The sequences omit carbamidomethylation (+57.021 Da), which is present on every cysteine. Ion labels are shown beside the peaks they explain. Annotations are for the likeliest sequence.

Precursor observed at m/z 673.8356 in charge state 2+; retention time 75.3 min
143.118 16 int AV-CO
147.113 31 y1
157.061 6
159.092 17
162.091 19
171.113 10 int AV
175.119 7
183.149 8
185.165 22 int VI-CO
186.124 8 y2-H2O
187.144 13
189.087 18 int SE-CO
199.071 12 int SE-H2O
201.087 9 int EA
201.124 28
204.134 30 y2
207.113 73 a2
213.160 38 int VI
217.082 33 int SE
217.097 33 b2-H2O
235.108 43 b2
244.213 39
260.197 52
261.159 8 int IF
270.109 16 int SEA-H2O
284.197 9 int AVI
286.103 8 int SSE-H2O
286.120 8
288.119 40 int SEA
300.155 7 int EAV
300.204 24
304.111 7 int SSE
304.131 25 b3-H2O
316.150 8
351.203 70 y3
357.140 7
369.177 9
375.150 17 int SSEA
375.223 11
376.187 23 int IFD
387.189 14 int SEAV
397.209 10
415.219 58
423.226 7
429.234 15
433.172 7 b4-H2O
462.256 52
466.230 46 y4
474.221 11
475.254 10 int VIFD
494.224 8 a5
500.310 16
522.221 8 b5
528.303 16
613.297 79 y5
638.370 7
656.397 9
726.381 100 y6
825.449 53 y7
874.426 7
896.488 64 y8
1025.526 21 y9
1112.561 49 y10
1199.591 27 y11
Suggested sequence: FSSEAVIFDFGK - high, 99%
PTMs: none | Precursor error: +0.9 ppm | Bonds covered: 11 of 11 | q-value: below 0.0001 | From protein: Filopodin, putative (EHI_080740, C4M9P2)

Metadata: The sample was obtained from Entamoeba histolytica HM-1:IMSS. Experimental condition: strain: HM-1:IMSS; material: trophozoites; genotype: HA-EhRacM overexpression; treatment: DSP crosslinking; medium: BIS medium; extract: anti-HA co-immunoprecipitation eluate. Peptides were generated by digestion with trypsin. The instrument used was Orbitrap Fusion Lumos.